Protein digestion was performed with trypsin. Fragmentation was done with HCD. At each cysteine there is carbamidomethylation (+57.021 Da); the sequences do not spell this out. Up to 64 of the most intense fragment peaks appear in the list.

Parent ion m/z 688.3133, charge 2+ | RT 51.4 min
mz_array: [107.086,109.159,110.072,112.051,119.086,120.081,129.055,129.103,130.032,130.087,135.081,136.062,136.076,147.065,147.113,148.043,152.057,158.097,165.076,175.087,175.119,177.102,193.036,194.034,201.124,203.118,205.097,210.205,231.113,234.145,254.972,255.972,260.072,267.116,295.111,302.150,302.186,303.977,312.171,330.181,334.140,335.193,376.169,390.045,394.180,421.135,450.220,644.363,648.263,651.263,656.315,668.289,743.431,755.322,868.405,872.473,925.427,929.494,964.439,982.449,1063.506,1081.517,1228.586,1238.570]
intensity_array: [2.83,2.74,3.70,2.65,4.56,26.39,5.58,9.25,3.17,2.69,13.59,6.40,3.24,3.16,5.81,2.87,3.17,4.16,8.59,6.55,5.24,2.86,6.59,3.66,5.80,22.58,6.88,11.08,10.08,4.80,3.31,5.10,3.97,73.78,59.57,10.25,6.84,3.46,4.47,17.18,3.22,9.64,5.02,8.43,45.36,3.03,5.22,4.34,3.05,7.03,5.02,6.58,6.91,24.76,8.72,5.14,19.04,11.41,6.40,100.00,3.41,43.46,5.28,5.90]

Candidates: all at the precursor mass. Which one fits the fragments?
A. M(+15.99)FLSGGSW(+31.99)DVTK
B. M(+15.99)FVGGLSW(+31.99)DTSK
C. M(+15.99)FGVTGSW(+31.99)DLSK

M(+15.99)FVGGLSW(+31.99)DTSK (B). The b and y ions that match come to 4 for A, 13 for B and 6 for C.

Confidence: 0.90
What each peak is:
ion	m/z
imm(F)	120.081
y1-H2O	129.103
y1-NH3	130.087
y1	147.113
int. LS	201.124
b2-CH4SO	231.113
y2	234.145
a2	267.116
b2	295.111
b3-CH4SO	330.181
y3	335.193
b3-H2O	376.169
b3	394.180
int. SW(+31.99)D	421.135
y4	450.220
y5-NH3	651.263
parent-CH4SO(2+)	656.315
y5	668.289
y6	755.322
y7	868.405
y8	925.427
y9-H2O	964.439
y9	982.449
y10-H2O	1063.506
y10	1081.517
y11	1228.586